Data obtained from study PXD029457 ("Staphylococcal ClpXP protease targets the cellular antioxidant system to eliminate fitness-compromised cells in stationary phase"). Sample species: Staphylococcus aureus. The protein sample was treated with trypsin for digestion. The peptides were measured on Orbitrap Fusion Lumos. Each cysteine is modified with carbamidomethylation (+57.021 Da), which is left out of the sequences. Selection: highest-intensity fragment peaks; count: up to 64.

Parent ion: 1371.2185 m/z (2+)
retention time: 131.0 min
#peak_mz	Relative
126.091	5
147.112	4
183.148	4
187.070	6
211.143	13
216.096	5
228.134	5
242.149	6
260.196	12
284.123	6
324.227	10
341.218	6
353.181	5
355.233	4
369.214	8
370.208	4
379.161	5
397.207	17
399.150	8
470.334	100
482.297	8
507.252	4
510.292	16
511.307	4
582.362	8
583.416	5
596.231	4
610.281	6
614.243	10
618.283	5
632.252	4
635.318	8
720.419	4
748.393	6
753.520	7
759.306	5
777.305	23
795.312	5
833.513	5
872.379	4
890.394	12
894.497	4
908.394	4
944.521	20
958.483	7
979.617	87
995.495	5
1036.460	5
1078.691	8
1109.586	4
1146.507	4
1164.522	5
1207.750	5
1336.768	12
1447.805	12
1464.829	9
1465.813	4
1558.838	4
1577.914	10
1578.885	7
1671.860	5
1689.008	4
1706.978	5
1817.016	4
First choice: ETGESQYLQQLQEEVPEGLIPLLK (99%)
Elemental formula: C122H197N29O42; Calculated mass: 2740.4171 Da; Mass error: +2.0 ppm; Share of listed intensity explained: 72%; Cleavages seen: 14 of 23; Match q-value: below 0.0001; Observed mass: 2740.422 Da; Order not fixed by the main ion series: E1-Q6, P16-E17, G18-L19, P21-L22
Fragment assignments:
y1	147.11
int. IP-CO	183.15
int. GE	187.07
int. IP	211.14
int. SQ	216.10
int. LQ	242.15
y2	260.20
int. PEG	284.12
int. LIP	324.23
int. LQQ	370.21
int. SQY	379.16
int. PEGL	397.21
b4-H2O	399.15
y4	470.33
int. PEGLI	510.29
y5	583.42
b6-H2O	614.24
b6	632.25
y7	753.52
b7-H2O	777.31
b7	795.31
b8-H2O	890.39
b8	908.39
y9	979.62
b9	1036.46
y10	1078.69
b10-H2O	1146.51
b10	1164.52
y12	1336.77
y13-NH3	1447.81
y13	1464.83
y14	1577.91
y16-NH3	1817.02